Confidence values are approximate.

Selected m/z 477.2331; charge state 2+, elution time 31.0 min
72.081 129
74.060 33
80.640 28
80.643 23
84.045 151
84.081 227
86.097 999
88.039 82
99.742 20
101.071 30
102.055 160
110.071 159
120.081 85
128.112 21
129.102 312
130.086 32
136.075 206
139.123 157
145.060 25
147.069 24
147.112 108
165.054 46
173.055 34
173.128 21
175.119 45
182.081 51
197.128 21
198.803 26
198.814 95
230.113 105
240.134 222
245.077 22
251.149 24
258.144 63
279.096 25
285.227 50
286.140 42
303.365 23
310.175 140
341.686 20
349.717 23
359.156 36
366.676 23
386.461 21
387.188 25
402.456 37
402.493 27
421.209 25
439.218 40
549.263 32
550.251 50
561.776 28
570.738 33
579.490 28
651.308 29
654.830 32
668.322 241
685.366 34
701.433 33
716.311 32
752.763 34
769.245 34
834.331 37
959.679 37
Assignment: DGLTQEKY
Confidence in the match: 99%
Modifications: none
Theoretical neutral mass: 952.4502 Da
Precursor mass error: +1.5 ppm
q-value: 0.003
Precursor neutral mass: 952.452 Da
Residues the ladder does not order: D1-G2
Ion assignments: 182.081 -> y1; 310.175 -> y2; 439.218 -> y3; 668.322 -> y5; 173.055 -> b2; 286.140 -> b3; 387.188 -> b4; 421.209 -> y3-H2O; 549.263 -> y4-H2O; 550.251 -> y4-NH3; 88.039 -> a1; 145.060 -> a2; 258.144 -> a3; 230.113 -> int. TQ; 359.156 -> int. TQE; 74.060 -> T immonium; 84.045 -> E-H2O immonium; 84.081 -> K-NH3 immonium; 86.097 -> L/I immonium; 101.071 -> Q immonium; 102.055 -> E immonium; 136.075 -> Y immonium

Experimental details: Species: Schistosoma mansoni. Sample details: material: esophageal fragment of adult worm; time: adult, 45 days after mouse infection. The peptides result from digestion with trypsin. Instrument of acquisition: Q Exactive HF.